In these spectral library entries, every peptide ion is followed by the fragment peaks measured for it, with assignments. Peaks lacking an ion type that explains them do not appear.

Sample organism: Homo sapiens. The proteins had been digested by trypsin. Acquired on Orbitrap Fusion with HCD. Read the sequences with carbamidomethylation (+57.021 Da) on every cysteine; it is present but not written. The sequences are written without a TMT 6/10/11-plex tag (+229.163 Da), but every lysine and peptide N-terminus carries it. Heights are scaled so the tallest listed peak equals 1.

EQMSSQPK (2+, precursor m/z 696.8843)
```
230.170 = 0.58 <intact tag>;
331.217 = 0.12 <a1>;
359.212 = 0.37 <b1>;
376.275 = 0.11 <y1>;
459.277 = 0.09 <a2>;
473.328 = 1.00 <y2>;
487.271 = 0.29 <b2>;
584.361 = 0.04 <y3-NH3>;
590.316 = 0.08 <a3>;
601.391 = 0.09 <y3>;
618.313 = 0.22 <b3>;
677.349 = 0.04 <a4>;
687.876 = 0.23 <parent-H2O^2+>;
688.368 = 0.41 <parent-NH3^2+>;
705.343 = 0.16 <b4>;
764.380 = 0.05 <a5>;
774.367 = 0.04 <b5-H2O>;
775.451 = 0.26 <y5>;
792.376 = 0.27 <b5>;
892.439 = 0.21 <a6>;
902.424 = 0.16 <b6-H2O>;
906.492 = 0.19 <y6>;
920.435 = 0.68 <b6>;
1017.526 = 0.07 <y7-NH3>;
1034.551 = 0.25 <y7>
```
Assignment confidence: 99%

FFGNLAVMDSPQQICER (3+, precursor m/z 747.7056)
```
104.053 = 0.06 <imm M>;
175.119 = 0.09 <y1>;
226.119 = 0.09 <int(PQ)>;
230.170 = 0.08 <intact tag>;
247.075 = 0.06 <int(MD)>;
304.161 = 0.04 <y2>;
354.177 = 0.09 <int(PQQ)>;
377.239 = 0.06 <b1>;
464.192 = 0.17 <y3>;
465.727 = 0.12 <y7^2+>;
524.308 = 0.07 <b2>;
577.277 = 0.12 <y4>;
581.329 = 0.09 <b3>;
667.378 = 0.05 <a4>;
688.310 = 0.03 <y5-NH3>;
695.372 = 1.00 <b4>;
705.335 = 0.17 <y5>;
780.462 = 0.10 <a5>;
808.456 = 0.47 <b5>;
816.369 = 0.05 <y6-NH3>;
833.394 = 0.12 <y6>;
851.499 = 0.04 <a6>;
879.493 = 0.82 <b6>;
930.447 = 0.52 <y7>;
950.568 = 0.03 <a7>;
978.562 = 0.28 <b7>;
1017.479 = 0.35 <y8>;
1109.603 = 0.04 <b8>;
1114.497 = 0.04 <y9-H2O>;
1115.491 = 0.04 <y9-H2O 13C>;
1132.506 = 0.31 <y9>;
1224.631 = 0.09 <b9>;
1245.537 = 0.05 <y10-H2O>;
1263.546 = 0.24 <y10>;
1311.662 = 0.05 <b10>;
1362.615 = 0.10 <y11>
```
Assignment confidence: 99%